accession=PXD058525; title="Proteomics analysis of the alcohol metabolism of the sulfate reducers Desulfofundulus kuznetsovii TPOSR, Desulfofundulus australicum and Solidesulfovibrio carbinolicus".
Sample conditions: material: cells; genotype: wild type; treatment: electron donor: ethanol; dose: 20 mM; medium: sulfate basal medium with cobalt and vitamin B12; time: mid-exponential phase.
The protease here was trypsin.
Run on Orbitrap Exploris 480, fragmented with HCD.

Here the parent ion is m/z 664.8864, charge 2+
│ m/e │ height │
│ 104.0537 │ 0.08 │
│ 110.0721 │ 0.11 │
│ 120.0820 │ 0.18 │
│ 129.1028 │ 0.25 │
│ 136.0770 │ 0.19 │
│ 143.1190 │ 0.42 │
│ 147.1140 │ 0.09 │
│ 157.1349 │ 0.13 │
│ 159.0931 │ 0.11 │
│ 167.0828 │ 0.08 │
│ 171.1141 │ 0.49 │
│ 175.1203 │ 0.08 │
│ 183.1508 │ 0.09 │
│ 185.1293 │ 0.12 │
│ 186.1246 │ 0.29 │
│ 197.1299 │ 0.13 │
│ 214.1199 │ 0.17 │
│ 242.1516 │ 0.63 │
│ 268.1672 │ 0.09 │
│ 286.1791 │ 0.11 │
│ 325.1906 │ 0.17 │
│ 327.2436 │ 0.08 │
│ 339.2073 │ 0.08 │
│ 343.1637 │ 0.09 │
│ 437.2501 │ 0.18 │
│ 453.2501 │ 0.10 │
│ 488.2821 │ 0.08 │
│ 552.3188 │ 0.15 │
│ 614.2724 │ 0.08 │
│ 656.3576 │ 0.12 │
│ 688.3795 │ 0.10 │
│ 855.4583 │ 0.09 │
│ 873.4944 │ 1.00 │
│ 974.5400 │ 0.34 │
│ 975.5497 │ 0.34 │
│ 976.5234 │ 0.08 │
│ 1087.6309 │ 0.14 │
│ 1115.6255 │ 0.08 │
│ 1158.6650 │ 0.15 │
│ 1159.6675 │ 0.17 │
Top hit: AVALTPLNMSLAK
Estimated probability: 0.90
Mods: none
Molecular formula: C59H105N15O17S
Calculated mass: 1327.7534 Da
Error: +3.7 ppm
Explained intensity: 66%
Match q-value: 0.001
Source protein: GNAT family N-acetyltransferase (C3Y92_15155, A0A4P6HP76)
Position in protein: 622-634
Order not shown by the fragments: A1-V2, P6-A12
Peak labels: 147.1140 [y1+ +K], 873.4944 [y8+], 437.2501 [y8++], 974.5400 [y9+ +T], 1087.6309 [y10+ +L], 1158.6650 [y11+ +A], 171.1141 [b2+ +AV], 242.1516 [b3+ +A], 129.1028 [y1-H2O+], 143.1190 [a2+], 157.1349 [internal AL-CO], 185.1293 [internal AL], 268.1672 [internal ALT-H2O], 286.1791 [internal ALT], 325.1906 [internal PLN], 104.0537 [imm(M)], 975.5497 [y9+ isotope], 1159.6675 [y11+ isotope]